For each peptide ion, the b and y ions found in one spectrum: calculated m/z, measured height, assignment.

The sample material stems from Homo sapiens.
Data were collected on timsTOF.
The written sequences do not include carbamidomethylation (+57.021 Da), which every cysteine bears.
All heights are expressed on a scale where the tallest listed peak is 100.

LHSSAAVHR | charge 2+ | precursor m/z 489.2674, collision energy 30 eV
251.1503 72 b2+
312.1779 100 y2+
553.3205 86 y5+
640.3525 65 y6+
727.3846 63 y7+
864.4435 47 y8+

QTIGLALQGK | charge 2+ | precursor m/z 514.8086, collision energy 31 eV
332.1928 32 y3+
343.1976 26 b3+
445.2769 20 y4+
513.3031 5 b5+
516.3140 30 y5+
629.3981 33 y6+
686.4196 100 y7+
799.5036 31 y8+
882.5043 17 b9+
900.5513 19 y9+

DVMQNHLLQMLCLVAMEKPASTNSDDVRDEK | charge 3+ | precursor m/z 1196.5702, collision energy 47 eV
276.1554 57 y2+
588.2446 30 b5+
646.3519 29 y5+
725.3035 30 b6+
798.8884 80 b13++
1079.5303 100 b9+
1210.5707 30 b10+

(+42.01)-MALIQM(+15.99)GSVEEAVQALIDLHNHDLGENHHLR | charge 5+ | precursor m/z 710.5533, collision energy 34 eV
488.2596 100 y8++
746.3575 50 b6+
805.4064 33 y6+
862.4278 60 y7+
890.4110 85 b8+
910.4510 94 y15++
966.9930 70 y16++

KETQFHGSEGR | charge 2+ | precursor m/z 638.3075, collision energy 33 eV
505.2365 96 y5+
634.3195 18 b5+
642.2954 100 y6+
771.3784 49 b6+
789.3638 99 y7+
917.4224 43 y8+
1018.4701 8 y9+
1044.4745 87 b9+

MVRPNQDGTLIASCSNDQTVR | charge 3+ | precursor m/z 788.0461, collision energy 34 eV
274.1874 35 y2+
375.2350 24 y3+
387.2173 32 b3+
421.2029 35 b7++
484.2701 17 b4+
490.2167 65 y8++
500.2375 32 b9++
503.2936 41 y4+
533.7327 56 y9++
556.7795 97 b10++
569.2513 39 y10++
598.3130 32 b5+
613.3215 100 b11++
618.3206 20 y5+
625.7933 41 y11++
648.8401 18 b12++
682.3354 8 y12++
692.3561 26 b13++
726.3716 19 b6+
732.3635 37 y6+
761.3699 31 y14++
772.3714 40 b14++
819.3955 75 y7+
841.3985 12 b7+
898.4200 16 b8+
930.4224 11 b17++
979.4261 34 y8+
988.4605 46 y18++
999.4677 42 b9+
1066.4583 50 y9+
1066.5111 21 y19++
1112.5518 45 b10+
1137.4954 14 y10+
1225.6357 40 b11+
1250.5793 16 y11+
1296.6729 26 b12+
1363.6635 12 y12+

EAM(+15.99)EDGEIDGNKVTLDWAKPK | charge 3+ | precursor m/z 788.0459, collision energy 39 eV
244.1656 42 y2+
348.1224 52 b3+
372.2605 28 y3+
479.7715 89 y8++
592.1919 32 b5+
629.3770 39 y5+
649.2134 35 b6+
650.3746 73 y11++
678.8853 51 y12++
736.3988 79 y13++
744.4039 35 y6+
778.2560 36 b7+
792.9409 57 y14++
857.4622 74 y15++
857.4880 100 y7+
885.9729 68 y16++
943.4863 70 y17++
958.5356 35 y8+
995.9386 27 b18++
1008.0076 81 y18++
1057.6040 48 y9+
1081.5254 39 y19++
1185.6990 13 y10+

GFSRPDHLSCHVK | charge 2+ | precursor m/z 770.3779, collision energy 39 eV
543.2708 77 y4+
630.3028 100 y5+
660.3100 21 b6+
797.3689 71 b7+
880.4458 13 y7+
910.4530 45 b8+
1092.5255 69 y9+
1157.5156 10 b10+

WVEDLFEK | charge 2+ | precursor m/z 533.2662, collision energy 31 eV
276.1554 79 y2+
423.2238 52 y3+
536.3079 55 y4+
651.3348 69 y5+
780.3774 42 y6+
879.4458 30 y7+
919.4196 100 b7+

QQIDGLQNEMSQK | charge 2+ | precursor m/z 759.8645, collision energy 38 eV
362.2034 41 y3+
493.2439 100 y4+
542.2569 65 b5+
622.2865 17 y5+
736.3294 74 y6+
864.3880 29 y7+
897.4424 27 b8+
977.4720 18 y8+
1034.4935 51 y9+
1149.5205 39 y10+
1262.6045 14 y11+
1390.6631 48 y12+